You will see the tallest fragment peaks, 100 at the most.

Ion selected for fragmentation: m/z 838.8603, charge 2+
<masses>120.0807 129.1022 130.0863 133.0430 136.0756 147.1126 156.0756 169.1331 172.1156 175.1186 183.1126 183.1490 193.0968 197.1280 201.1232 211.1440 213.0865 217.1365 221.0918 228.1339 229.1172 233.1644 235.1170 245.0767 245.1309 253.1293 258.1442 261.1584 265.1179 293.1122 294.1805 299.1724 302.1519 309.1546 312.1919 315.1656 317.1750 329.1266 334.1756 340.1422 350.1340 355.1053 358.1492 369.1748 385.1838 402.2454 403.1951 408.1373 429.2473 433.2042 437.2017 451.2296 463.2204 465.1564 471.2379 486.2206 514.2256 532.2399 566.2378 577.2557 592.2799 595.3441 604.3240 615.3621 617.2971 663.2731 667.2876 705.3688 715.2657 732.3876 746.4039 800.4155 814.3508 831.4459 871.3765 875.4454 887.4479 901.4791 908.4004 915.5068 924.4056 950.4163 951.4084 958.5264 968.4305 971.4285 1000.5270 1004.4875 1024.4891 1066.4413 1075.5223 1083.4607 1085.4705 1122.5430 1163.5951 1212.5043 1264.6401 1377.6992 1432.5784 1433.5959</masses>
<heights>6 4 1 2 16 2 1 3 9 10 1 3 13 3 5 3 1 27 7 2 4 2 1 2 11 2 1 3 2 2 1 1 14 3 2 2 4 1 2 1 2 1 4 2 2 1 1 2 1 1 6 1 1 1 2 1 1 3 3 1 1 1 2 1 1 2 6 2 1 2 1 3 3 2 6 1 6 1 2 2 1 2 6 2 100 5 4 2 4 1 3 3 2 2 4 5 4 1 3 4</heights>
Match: MLGYEDPGFTEMMR (prob. 99%)
PTMs: none
Chemical formula: C72H109N17O23S3
Calculated mass: 1675.7044 Da
Matched intensity: 58%
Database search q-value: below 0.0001
From protein: Citrate synthase (A0A3Q0KVH9)
Organism: Schistosoma mansoni
Labelled peaks: 968.4305 y8, 217.1365 a2, 136.0756 immonium Y, 302.1519 b3, 245.1309 b2, 175.1186 y1, 871.3765 y7, 437.2017 y3, 667.2876 y5, 951.4084 y8-NH3, 120.0807 immonium F, 1212.5043 y10, 814.3508 y6, 1432.5784 y12, 1083.4607 y9, 532.2399 internal PGFTE, 566.2378 y4, 350.1340 internal GYE, 293.1122 internal YE, 950.4163 y8-H2O, 265.1179 internal YE-CO, 408.1373 internal YED, 334.1756 internal LGY, 245.0767 internal ED, 465.1564 internal GYED, 213.0865 internal DP, 463.2204 internal LGYE, 1066.4413 y9-NH3, 403.1951 internal PGFT
Probable second peptide in the scan: GYHLIVENSPGHYGALYDEEQM(ox)VQMAVQR [z=4] - 221.0918 b2, 358.1492 b3, 402.2454 y3, 604.3240 y5, 831.4459 y7

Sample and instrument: The sample was sourced from Schistosoma mansoni. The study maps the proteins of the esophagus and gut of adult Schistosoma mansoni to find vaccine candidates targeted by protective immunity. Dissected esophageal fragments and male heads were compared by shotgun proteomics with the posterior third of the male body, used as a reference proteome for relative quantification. Recorded for this sample: material: male posterior third (back end); time: adult, 45 days after mouse infection; sex: male. Proteolytic enzyme: trypsin.